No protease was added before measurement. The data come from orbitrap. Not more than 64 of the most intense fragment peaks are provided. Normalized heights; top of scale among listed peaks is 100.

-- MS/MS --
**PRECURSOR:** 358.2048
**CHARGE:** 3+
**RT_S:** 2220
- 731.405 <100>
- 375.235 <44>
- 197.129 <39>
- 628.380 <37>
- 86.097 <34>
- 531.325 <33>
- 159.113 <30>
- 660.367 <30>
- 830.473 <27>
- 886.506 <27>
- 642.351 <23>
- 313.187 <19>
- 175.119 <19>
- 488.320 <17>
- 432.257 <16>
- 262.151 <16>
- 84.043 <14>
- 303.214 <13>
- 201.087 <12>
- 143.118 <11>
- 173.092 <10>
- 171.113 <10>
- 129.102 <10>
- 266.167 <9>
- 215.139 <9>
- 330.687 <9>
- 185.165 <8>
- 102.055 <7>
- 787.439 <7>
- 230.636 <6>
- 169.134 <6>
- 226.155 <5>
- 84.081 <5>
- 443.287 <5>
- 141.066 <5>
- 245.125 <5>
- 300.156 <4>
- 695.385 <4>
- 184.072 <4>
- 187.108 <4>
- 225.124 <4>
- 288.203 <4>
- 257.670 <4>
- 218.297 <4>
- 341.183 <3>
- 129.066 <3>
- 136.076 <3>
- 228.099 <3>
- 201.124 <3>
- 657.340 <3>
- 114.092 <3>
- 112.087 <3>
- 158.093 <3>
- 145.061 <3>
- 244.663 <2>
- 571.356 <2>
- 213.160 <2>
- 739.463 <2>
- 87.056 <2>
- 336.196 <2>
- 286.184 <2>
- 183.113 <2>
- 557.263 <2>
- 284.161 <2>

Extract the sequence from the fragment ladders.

A precursor at m/z 358.2048 with charge 3+ means a neutral mass of 1071.593 Da.

The y ladder begins at 19.018 (water plus a proton) and is read from the C-terminus:
y1 175.119: +156.101 = R
y2 303.214: +128.095 = K
y3 432.257: +129.043 = E
y4 531.325: +99.068 = V
y5 660.367: +129.042 = E
y6 731.405: +71.038 = A
y7 830.473: +99.068 = V
From the last y ion to the intact peptide (MH+): 242.13 = a gap that could be E + L/I, or K + N

The steps fix [242.13 Da]VAEVEKR, where a mass stands for residues that they leave open.

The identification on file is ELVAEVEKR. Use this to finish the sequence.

Gap 242.13 -> EL (242.127)
The whole peptide comes to 1071.592 Da, against 1071.593 measured.

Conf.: 99%
Ions assigned:
immonium E-18 84.04
immonium K-17 84.08
immonium L/I 86.10
a1 102.06
immonium R-17 112.09
int. VA-28 143.12
y1-17 158.09
int. VA 171.11
int. AE-28 173.09
y1 175.12
int. LV-28 185.17
int. AE 201.09
int. LV 213.16
a2 215.14
b2-18 225.12
y4^2 266.17
y2-17 286.18
int. VAE 300.16
y2 303.21
y5^2 330.69
y3 432.26
y4 531.33
y5-18 642.35
y5 660.37
y6 731.41
y7 830.47